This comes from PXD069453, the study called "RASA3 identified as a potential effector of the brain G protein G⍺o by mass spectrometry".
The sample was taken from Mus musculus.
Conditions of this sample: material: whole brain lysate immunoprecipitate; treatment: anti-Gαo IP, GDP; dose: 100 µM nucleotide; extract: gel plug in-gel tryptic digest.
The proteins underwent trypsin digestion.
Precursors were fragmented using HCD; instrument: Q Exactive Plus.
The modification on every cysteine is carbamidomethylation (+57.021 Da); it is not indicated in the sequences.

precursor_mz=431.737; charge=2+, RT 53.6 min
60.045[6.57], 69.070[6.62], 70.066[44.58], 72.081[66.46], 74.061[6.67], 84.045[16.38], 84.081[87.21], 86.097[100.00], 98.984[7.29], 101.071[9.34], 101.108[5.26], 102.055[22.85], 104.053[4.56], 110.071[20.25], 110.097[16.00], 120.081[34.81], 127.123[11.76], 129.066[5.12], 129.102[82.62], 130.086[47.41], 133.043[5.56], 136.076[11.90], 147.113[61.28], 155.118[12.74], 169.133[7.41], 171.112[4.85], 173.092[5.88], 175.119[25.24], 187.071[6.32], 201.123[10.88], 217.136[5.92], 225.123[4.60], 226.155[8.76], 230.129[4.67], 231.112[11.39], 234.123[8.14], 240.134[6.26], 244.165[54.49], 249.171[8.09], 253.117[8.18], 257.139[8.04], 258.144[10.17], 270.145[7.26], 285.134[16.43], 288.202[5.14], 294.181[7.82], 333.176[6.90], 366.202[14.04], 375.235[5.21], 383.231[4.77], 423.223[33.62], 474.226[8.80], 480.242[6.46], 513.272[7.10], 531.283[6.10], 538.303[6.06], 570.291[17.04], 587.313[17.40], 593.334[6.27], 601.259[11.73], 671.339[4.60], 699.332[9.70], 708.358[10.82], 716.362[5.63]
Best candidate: (+26.02)-KDLFGEK
Est. probability: 90%
Close rivals: n/a
Mods: an acetaldehyde adduct on the N-terminus
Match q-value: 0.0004
From protein: Guanine nucleotide-binding protein G(o) subunit alpha (Gnao1, P18872)
Precursor neutral mass: 861.459 Da
Fragment ions:
60.045[6.57] (?), 69.070[6.62] (?), 70.066[44.58] (?), 72.081[66.46] (?), 74.061[6.67] (?), 84.045[16.38] (E-H2O immonium), 84.081[87.21] (K-NH3 immonium), 86.097[100.00] (L/I immonium), 98.984[7.29] (?), 101.071[9.34] (?), 101.108[5.26] (K immonium), 102.055[22.85] (E immonium), 104.053[4.56] (?), 110.071[20.25] (?), 110.097[16.00] (?), 120.081[34.81] (F immonium), 127.123[11.76] (a1), 129.066[5.12] (?), 129.102[82.62] (y1-H2O), 130.086[47.41] (y1-NH3), 133.043[5.56] (?), 136.076[11.90] (?), 147.113[61.28] (y1), 155.118[12.74] (b1), 169.133[7.41] (?), 171.112[4.85] (?), 173.092[5.88] (?), 175.119[25.24] (?), 187.071[6.32] (?), 201.123[10.88] (?), 217.136[5.92] (?), 225.123[4.60] (?), 226.155[8.76] (?), 230.129[4.67] (?), 231.112[11.39] (?), 234.123[8.14] (?), 240.134[6.26] (?), 244.165[54.49] (?), 249.171[8.09] (?), 253.117[8.18] (b2-NH3), 257.139[8.04] (b4-NH3²⁺), 258.144[10.17] (y2-H2O), 270.145[7.26] (b2), 285.134[16.43] (?), 288.202[5.14] (?), 294.181[7.82] (?), 333.176[6.90] (y3), 366.202[14.04] (b3-NH3), 375.235[5.21] (?), 383.231[4.77] (b3), 423.223[33.62] (p-NH3²⁺), 474.226[8.80] (?), 480.242[6.46] (y4), 513.272[7.10] (b4-NH3), 531.283[6.10] (?), 538.303[6.06] (?), 570.291[17.04] (b5-NH3), 587.313[17.40] (b5), 593.334[6.27] (y5), 601.259[11.73] (?), 671.339[4.60] (?), 699.332[9.70] (b6-NH3), 708.358[10.82] (y6), 716.362[5.63] (b6)